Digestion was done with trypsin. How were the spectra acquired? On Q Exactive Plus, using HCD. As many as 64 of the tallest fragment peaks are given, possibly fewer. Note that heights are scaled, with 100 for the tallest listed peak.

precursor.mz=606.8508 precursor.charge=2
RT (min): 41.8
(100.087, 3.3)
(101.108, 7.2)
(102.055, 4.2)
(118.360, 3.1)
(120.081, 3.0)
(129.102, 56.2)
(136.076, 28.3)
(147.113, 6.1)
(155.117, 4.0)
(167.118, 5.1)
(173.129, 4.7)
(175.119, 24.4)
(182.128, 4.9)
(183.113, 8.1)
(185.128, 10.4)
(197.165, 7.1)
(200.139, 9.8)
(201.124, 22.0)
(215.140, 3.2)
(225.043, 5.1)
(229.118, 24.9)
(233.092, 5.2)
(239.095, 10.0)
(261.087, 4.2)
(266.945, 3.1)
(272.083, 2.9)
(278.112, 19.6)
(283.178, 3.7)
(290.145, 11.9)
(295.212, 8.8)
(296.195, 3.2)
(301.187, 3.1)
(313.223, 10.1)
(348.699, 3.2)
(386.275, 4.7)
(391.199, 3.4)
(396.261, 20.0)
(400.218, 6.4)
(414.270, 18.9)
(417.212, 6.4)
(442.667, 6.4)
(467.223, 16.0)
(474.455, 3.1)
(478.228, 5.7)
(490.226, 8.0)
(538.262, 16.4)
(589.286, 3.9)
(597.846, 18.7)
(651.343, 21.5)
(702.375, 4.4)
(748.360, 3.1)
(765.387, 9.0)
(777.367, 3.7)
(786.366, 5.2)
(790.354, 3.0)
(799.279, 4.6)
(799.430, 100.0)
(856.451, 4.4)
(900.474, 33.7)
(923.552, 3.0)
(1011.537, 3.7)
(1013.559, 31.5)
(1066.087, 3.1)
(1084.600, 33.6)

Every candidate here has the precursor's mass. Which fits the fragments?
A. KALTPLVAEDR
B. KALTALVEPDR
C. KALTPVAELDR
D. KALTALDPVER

(A)

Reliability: very strong
Ion assignments:
175.119  y1
290.145  y2
490.226  y4
589.286  y5
702.375  y6
799.430  y7
400.218  y7++
900.474  y8
1013.559  y9
1084.600  y10
200.139  b2
313.223  b3
414.270  b4
923.552  b9
182.128  b2-H2O
183.113  b2-NH3
295.212  b3-H2O
296.195  b3-NH3
396.261  b4-H2O
101.108  a1
386.275  a4
597.846  parent-H2O++
185.128  int(AL)
215.140  int(LT)
102.055  E immonium